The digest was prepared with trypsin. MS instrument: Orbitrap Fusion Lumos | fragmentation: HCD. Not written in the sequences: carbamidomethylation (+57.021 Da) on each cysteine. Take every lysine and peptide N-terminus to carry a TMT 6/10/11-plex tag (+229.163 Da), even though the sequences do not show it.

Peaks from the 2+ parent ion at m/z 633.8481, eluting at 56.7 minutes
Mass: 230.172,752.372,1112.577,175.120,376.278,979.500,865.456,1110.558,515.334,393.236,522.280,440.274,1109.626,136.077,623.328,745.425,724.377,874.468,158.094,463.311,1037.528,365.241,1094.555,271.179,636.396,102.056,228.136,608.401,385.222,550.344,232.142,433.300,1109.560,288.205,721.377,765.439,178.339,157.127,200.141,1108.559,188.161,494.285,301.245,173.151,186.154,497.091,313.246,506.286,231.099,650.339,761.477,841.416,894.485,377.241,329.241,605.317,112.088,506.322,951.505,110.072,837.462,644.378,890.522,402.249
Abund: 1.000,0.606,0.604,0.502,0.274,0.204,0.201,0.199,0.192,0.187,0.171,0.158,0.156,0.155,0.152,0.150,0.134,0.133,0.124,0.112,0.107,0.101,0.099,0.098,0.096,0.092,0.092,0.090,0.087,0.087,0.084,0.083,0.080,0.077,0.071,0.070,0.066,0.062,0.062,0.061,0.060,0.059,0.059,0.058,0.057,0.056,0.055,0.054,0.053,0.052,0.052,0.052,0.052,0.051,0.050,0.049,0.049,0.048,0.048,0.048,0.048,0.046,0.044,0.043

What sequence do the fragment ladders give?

With a charge of 2+, the precursor at m/z 633.8481 amounts to 1265.682 Da as a neutral molecule.

y ions: C-terminus first, starting mass water plus a proton (19.018):
y1 175.120: +156.102 = R
y2 288.205: +113.085 = L/I
y3 402.249: +114.044 = N
y4 515.334: +113.085 = L/I
y5 644.378: +129.044 = E
y6 745.425: +101.047 = T
y7 874.468: +129.043 = E
The gap from the last y ion to the whole peptide (MH+) is 392.22, which corresponds to Y with the terminal +229.16

The b series is read from the N-terminus and starts from a proton (1.007):
b1 393.236: +392.229 = Y with the terminal +229.16
b2 522.280: +129.044 = E
b3 623.328: +101.048 = T
b4 752.372: +129.044 = E
b5 865.456: +113.084 = L/I
b6 979.500: +114.044 = N
MH+ less water exceeds the last b ion by 269.18, corresponding to a gap, perhaps L/I + R

The matching sequence is YETELNLR, which has a calculated mass of 1265.682 Da. The ladders do not distinguish L from I.

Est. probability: 0.99
Assignments:
102.056	imm E
112.088	imm R-NH3
136.077	imm Y
158.094	y1-NH3
175.120	y1
200.141	internal-LN-CO
228.136	internal-LN
230.172	intact tag
231.099	internal-ET
271.179	y2-NH3
288.205	y2
365.241	a1
385.222	y3-NH3
393.236	b1
402.249	y3
494.285	a2
515.334	y4
522.280	b2
605.317	b3-H2O
623.328	b3
644.378	y5
724.377	a4
745.425	y6
752.372	b4
837.462	a5
865.456	b5
874.468	y7
951.505	a6
979.500	b6